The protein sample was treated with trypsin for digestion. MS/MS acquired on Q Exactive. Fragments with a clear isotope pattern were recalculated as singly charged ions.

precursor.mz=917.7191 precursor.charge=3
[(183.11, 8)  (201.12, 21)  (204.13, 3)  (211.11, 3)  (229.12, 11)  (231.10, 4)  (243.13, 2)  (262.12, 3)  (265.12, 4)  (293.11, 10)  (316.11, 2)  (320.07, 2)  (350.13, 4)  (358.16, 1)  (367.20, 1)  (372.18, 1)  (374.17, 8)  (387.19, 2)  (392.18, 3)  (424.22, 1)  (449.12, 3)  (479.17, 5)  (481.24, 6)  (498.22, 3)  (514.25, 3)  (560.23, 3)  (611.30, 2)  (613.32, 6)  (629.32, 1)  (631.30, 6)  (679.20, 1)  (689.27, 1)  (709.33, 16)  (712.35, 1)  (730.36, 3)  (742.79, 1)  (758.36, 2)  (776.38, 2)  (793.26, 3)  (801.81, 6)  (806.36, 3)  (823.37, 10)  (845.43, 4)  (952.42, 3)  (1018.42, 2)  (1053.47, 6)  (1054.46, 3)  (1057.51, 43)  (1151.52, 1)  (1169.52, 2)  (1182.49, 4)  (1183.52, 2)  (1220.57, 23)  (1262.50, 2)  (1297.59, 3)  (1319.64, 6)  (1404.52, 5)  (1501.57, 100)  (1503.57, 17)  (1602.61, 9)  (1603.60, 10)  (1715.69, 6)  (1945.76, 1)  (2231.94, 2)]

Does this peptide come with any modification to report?
The answer is yes: cysteinylation on C13.

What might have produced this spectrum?
1) EVYEGEVTELTPC[Cysteinyl]ETENPMGGYGK (fairly high)

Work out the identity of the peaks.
{"204.13": "y2", "367.20": "y3", "424.22": "y4", "481.24": "y5", "709.33": "y7", "823.37": "y8", "952.42": "y9", "1053.47": "y10", "1182.49": "y11", "1404.52": "y12", "1501.57": "y13", "1602.61": "y14", "801.81": "y14^2+", "1715.69": "y15", "1945.76": "y17", "229.12": "b2", "392.18": "b3", "806.36": "b7", "742.79": "y13-NH3^2+", "211.11": "b2-H2O", "374.17": "b3-H2O", "560.23": "b5-H2O", "689.27": "b6-H2O", "1018.42": "b9-H2O", "201.12": "a2", "231.10": "TE internal", "243.13": "EL internal", "265.12": "YE-CO internal", "293.11": "YE internal", "316.11": "EGE internal", "320.07": "PC[Cysteinyl] internal", "350.13": "YEG internal", "387.19": "GEVT internal", "449.12": "PC[Cysteinyl]E internal", "479.17": "YEGE internal", "1603.60": "y14 isotope"}

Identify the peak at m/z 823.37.
The peak at m/z 823.37 comes from y8, that is, the last 8 residues (NPMGGYGK), charge 1+.

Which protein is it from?
RuvB-like 1 (RUVBL1, Q9Y265), residues 129 to 152.